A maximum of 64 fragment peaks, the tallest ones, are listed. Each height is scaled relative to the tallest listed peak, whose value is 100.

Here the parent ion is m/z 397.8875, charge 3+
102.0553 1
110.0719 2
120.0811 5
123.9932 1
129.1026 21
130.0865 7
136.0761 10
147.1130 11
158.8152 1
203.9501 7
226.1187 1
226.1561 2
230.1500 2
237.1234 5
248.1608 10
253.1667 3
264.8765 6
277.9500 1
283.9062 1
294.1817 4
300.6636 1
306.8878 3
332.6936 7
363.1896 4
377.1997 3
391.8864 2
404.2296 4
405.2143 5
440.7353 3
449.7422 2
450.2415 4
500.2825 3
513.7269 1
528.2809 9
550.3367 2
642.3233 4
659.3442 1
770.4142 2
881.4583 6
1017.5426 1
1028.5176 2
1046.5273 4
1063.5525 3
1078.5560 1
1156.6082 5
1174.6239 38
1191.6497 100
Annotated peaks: {"y1": 147.11, "y2": 294.18, "y4": 550.34, "y5 2+": 332.69, "b4": 528.28, "b5": 642.32, "b6": 770.41, "b7 2+": 449.74, "y1-H2O": 129.10, "y1-NH3": 130.09, "y3-H2O": 404.23, "y3-NH3": 405.21, "b2-NH3": 253.17, "b6-NH3 2+": 377.20, "b7-NH3": 881.46, "b7-H2O 2+": 440.74, "b8-NH3": 1028.52, "a4": 500.28, "parent-H2O 3+": 391.89, "parent": 1191.65, "Imm-E": 102.06, "Imm-F": 120.08}
Candidate peptides:
1. LREENKQFK	99%
Modified residues: none
Molecular formula: C52H86N16O16
Calculated mass: 1190.6408 Da
Mass error: -0.1 ppm
Intensity explained: 63%
Bond coverage: 5 of 8
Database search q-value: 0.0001
Neutral mass: 1190.641 Da
Order taken from the database: L1-E4

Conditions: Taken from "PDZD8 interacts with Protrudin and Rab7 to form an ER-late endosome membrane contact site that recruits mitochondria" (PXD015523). Species of origin: Homo sapiens. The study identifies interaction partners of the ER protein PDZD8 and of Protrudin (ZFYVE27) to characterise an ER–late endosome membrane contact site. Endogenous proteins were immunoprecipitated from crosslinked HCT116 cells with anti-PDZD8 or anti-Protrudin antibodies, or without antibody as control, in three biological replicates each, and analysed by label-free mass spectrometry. Recorded for this sample: strain: HCT116; material: cells; treatment: DSP crosslinking; extract: immunoprecipitation, on-bead tryptic digest. Protease: trypsin. The mass spectrometer was Q Exactive Plus. Peaks come from MaxQuant's processed lists, in which most multiply charged fragments are given as 1+.